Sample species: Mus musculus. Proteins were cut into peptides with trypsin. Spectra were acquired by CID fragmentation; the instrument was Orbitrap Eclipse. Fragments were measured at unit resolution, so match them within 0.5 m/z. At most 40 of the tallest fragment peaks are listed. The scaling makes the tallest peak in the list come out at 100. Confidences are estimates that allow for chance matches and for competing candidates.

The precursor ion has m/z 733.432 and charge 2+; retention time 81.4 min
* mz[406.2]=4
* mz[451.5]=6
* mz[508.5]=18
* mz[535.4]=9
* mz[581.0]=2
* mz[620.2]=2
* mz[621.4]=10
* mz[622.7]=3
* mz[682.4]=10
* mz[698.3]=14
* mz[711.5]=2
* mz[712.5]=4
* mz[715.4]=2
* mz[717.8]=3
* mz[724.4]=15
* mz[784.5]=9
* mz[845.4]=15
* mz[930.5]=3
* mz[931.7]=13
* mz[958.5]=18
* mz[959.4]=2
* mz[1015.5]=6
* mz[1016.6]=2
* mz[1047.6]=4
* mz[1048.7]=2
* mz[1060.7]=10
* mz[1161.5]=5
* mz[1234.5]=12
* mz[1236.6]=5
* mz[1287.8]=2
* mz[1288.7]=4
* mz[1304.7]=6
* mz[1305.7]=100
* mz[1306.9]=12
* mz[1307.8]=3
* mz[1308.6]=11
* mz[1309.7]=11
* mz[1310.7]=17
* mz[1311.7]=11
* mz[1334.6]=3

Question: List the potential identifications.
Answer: (tmtpro)-TEFYLGK(tmtpro) (prob. 99%)

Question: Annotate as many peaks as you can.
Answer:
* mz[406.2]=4 b1
* mz[451.5]=6 y1
* mz[508.5]=18 y2
* mz[535.4]=9 b2
* mz[581.0]=2 n/a
* mz[620.2]=2 n/a
* mz[621.4]=10 y3
* mz[622.7]=3 n/a
* mz[682.4]=10 b3
* mz[698.3]=14 n/a
* mz[711.5]=2 n/a
* mz[712.5]=4 n/a
* mz[715.4]=2 n/a
* mz[717.8]=3 n/a
* mz[724.4]=15 parent-H2O++
* mz[784.5]=9 y4
* mz[845.4]=15 b4
* mz[930.5]=3 a5
* mz[931.7]=13 y5
* mz[958.5]=18 b5
* mz[959.4]=2 b5 13C
* mz[1015.5]=6 b6
* mz[1016.6]=2 b6 13C
* mz[1047.6]=4 n/a
* mz[1048.7]=2 n/a
* mz[1060.7]=10 y6
* mz[1161.5]=5 n/a
* mz[1234.5]=12 n/a
* mz[1236.6]=5 n/a
* mz[1287.8]=2 n/a
* mz[1288.7]=4 n/a
* mz[1304.7]=6 n/a
* mz[1305.7]=100 n/a
* mz[1306.9]=12 n/a
* mz[1307.8]=3 n/a
* mz[1308.6]=11 n/a
* mz[1309.7]=11 n/a
* mz[1310.7]=17 n/a
* mz[1311.7]=11 n/a
* mz[1334.6]=3 n/a

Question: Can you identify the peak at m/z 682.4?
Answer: The annotation at m/z 682.4 is b3, which stands for the first 3 residues (TEF), charge 1+.